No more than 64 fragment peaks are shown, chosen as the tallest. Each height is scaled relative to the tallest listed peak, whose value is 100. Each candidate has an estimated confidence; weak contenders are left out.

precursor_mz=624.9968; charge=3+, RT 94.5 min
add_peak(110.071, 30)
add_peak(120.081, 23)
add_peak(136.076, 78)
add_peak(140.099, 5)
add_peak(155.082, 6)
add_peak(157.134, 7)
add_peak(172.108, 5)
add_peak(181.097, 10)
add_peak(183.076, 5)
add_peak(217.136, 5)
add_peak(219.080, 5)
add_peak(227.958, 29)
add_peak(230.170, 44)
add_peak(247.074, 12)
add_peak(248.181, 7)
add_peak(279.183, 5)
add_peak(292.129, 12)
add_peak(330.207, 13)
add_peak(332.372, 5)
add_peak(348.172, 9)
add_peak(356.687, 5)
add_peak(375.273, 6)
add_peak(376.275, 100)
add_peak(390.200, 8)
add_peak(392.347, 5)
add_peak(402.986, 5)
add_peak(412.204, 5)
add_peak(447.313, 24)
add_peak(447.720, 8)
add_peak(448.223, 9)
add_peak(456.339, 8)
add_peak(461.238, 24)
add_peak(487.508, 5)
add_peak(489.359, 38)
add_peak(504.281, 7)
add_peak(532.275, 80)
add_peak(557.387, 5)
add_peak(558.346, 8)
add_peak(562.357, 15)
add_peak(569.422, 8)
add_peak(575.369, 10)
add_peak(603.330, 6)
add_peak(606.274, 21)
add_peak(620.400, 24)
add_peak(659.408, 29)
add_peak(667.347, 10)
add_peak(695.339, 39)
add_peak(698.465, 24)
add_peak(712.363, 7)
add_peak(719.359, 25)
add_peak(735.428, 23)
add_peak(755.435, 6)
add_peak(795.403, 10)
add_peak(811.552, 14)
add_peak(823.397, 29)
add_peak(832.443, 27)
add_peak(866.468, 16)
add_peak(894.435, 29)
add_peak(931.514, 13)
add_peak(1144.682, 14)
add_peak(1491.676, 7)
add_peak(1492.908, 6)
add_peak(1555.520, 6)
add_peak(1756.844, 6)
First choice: (+229.16)-C(+57.02)AAYQALMDMIK(+229.16)
Estimated confidence: 99%
Next best: none
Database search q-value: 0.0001 | Observed mass: 1871.969 Da
Marked peaks: 136.076 = immonium Y, 219.080 = internal MD-CO, 230.170 = cleaved tag, 247.074 = internal MD, 292.129 = internal YQ, 376.275 = y1+, 390.200 = b1+, 461.238 = b2+, 489.359 = y2+, 504.281 = a3+, 532.275 = b3+, 620.400 = y3+, 667.347 = a4+, 695.339 = b4+, 735.428 = y4+, 795.403 = a5+, 823.397 = b5+, 866.468 = y5+, 894.435 = b6+

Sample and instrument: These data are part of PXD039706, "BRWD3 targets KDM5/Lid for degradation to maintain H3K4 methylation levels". The sample was sourced from Drosophila melanogaster. Sample details: material: embryos; time: 18-24 h after egg laying; extract: anti-HA immunoprecipitation; mixed conditions: BRWD3-HA IP and Oregon-R control IP, 3 replicates each. Digestion of the proteins employed trypsin. Precursors were fragmented using HCD; instrument: Orbitrap Fusion.